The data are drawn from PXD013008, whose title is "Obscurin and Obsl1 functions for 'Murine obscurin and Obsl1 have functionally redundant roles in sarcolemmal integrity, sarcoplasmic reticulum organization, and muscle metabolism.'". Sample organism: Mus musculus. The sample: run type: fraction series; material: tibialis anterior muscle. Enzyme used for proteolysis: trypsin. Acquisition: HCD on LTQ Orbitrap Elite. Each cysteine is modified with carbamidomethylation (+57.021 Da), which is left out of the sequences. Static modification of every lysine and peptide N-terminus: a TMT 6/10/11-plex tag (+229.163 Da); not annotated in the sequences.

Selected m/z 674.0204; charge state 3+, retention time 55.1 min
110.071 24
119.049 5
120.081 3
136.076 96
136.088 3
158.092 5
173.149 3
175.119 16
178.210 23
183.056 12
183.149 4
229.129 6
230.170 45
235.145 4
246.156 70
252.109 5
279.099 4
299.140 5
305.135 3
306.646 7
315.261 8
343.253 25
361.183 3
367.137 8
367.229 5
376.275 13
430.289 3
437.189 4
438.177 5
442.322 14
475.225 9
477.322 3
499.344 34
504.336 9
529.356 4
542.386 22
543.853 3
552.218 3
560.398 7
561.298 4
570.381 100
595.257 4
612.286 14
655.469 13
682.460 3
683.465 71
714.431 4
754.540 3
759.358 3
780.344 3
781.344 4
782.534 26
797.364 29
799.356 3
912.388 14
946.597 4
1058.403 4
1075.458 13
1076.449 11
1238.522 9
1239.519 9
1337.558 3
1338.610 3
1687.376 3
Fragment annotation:
* 570.381 = b(4)
* 136.076 = immonium Y
* 683.465 = b(5)
* 246.156 = y(2)
* 230.170 = intact tag
* 499.344 = b(3)
* 797.364 = y(7)
* 782.534 = b(6)
* 343.253 = b(1)
* 110.071 = immonium H
* 542.386 = a(4)
* 175.119 = y(1)
* 912.388 = y(8)
* 612.286 = y(5)
* 442.322 = b(2)
* 655.469 = a(5)
* 1075.458 = y(9)
* 1239.519 = y(10) 13C
* 475.225 = y(4)
* 1238.522 = y(10)
* 315.261 = a(1)
* 367.137 = int HND
* 306.646 = y(5)++
* 229.129 = y(2)-NH3
* 158.092 = y(1)-NH3
* 252.109 = int HN
* 595.257 = y(5)-NH3
* 279.099 = int YD
* 437.189 = int GQHN
* 780.344 = y(7)-NH3
* 361.183 = y(3)
* 754.540 = a(6)
Putative peptide: LVGAIVYYDGQHNDAR
Certainty: confident, 99%
Modifications: only the fixed ones
Calculated mass: 2019.0377 Da
Error: +0.8 ppm
Matched intensity: 81%
Backbone bonds with an ion: 14 of 15
Protein: Glycerol-3-phosphate dehydrogenase, mitochondrial (Gpd2, Q64521)
Location: 212-227
Measured neutral mass: 2019.039 Da
Residues whose order the peaks leave open: G10-Q11